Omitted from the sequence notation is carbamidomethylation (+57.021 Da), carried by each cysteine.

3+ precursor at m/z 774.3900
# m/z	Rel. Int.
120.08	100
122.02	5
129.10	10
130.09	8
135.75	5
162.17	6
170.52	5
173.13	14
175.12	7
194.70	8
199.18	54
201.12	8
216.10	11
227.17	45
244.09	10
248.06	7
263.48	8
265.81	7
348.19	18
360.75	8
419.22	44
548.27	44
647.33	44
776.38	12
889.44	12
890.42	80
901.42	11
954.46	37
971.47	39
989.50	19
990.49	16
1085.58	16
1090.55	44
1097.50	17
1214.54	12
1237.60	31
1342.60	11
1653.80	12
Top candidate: ILANTNTDQLFTVNQ[Deamidated]VEAGGSK
Certainty: 75%
Alternative assignments: ILANTNTDQLFTVN[Deamidated]QVEAGGSK [20%]
From protein: DDB1- and CUL4-associated factor 4-like protein 2 (DCAF4L2, Q8NA75); Residues: 77-98; Observed mass: 2320.148 Da
Labelled peaks, assuming the first: imm F (120.08) | y1-H2O (129.10) | y1-NH3 (130.09) | internal TV-CO (173.13) | a2 (199.18) | internal TV (201.12) | internal NT (216.10) | b2 (227.17) | internal DQ (244.09) | y4 (348.19) | y5 (419.22) | y6 (548.27) | y7 (647.33) | y8 (776.38) | y9 (890.42) | b9-NH3 (954.46) | b9 (971.47) | y10 (989.50) | y11 (1090.55) | y12 (1237.60)

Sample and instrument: The biological material was derived from Homo sapiens. Digest: trypsin. The spectra were recorded with HCD fragmentation.